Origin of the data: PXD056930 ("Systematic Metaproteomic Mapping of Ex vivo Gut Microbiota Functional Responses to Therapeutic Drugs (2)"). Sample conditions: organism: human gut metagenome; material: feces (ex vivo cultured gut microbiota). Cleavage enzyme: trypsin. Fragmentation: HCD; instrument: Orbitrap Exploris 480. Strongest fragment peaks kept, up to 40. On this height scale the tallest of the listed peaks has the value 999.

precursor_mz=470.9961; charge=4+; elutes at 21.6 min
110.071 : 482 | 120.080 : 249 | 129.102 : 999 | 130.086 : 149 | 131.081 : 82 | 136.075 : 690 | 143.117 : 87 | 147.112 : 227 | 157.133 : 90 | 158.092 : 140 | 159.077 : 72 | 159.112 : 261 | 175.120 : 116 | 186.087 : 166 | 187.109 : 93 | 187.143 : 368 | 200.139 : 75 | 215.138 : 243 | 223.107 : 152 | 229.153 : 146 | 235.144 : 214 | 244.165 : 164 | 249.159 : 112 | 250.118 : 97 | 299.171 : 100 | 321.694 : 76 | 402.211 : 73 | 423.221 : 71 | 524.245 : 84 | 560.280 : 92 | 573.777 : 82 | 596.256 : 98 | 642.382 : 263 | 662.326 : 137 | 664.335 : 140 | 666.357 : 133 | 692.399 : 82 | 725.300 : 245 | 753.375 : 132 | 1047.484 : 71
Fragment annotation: 147.112 [y1], 423.221 [y3], 560.280 [y4], 129.102 [y1-H2O], 130.086 [y1-NH3], 299.171 [b6-H2O++], 110.071 [Imm-H], 120.080 [Imm-F]
Putative peptide: TKGTNIHVGAENVHFEK, 60%
Precursor neutral mass: 1879.955 Da